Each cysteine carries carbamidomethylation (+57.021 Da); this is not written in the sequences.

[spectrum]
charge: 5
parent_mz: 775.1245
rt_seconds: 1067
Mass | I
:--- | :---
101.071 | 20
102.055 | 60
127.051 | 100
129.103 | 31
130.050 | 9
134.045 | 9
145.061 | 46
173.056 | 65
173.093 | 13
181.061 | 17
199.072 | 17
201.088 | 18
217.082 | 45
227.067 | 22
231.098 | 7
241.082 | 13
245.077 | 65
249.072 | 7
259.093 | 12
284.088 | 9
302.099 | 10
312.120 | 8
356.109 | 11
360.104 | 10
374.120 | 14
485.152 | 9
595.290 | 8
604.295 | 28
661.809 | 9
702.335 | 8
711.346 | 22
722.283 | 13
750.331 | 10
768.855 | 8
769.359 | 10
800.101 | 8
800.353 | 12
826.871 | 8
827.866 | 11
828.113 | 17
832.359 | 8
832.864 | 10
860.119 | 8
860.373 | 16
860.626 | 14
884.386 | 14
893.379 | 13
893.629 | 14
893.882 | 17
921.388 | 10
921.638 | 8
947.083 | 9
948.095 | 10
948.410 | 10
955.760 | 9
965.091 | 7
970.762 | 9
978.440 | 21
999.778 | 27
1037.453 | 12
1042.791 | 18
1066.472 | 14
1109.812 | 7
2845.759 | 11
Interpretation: GDEDEEAESATGKRAAEDDEDDDVDTKKQKTDEDD
How sure: 0.90
Calculated mass: 3870.5795 Da; Bond coverage: 16 of 34; From protein: Prothymosin alpha (PTMA, P06454); Organism: Homo sapiens; Residues the ladder does not order: G1-D2, D4-E6, T11-D19, E20-D22, T26-K27, K28-Q29, K30-E33
Annotated peaks:
- y1 +D, 134.045
- y2 +D, 249.072
- y6, 722.283
- y8 +KQ, 978.440
- y10 2+ +TK, 604.295
- y11 2+ +D, 661.809
- y12 2+ +V, 711.346
- y13 2+ +D, 768.855
- y16 2+ +EDD, 948.410
- y25 3+, 947.083
- y26 3+ +A, 970.762
- y27 3+ +S, 999.778
- y28 3+ +E, 1042.791
- y29 3+ +A, 1066.472
- b2 +GD, 173.056
- b3 +E, 302.099
- y3-H2O, 360.104
- y10-H2O 2+, 595.290
- y12-H2O 2+, 702.335
- b3-H2O, 284.088
- b16-H2O 2+, 800.353
- a2, 145.061
- internal-EDE-H2O, 356.109
- internal-EDE, 374.120
- immonium Q, 101.071
- immonium E, 102.055
- y13 2+ 13C, 769.359

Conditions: Organism: Homo sapiens. Experimental condition: strain: EBV-transformed B-lymphoblastoid cell line; material: cells; medium: RPMI with 10% fetal calf serum; extract: HLA-DQ bound peptides, anti-DQ affinity purification and acid elution; method: nano-LC C18, Q Exactive data-dependent acquisition, positive mode. Tandem mass spectra were obtained by HCD.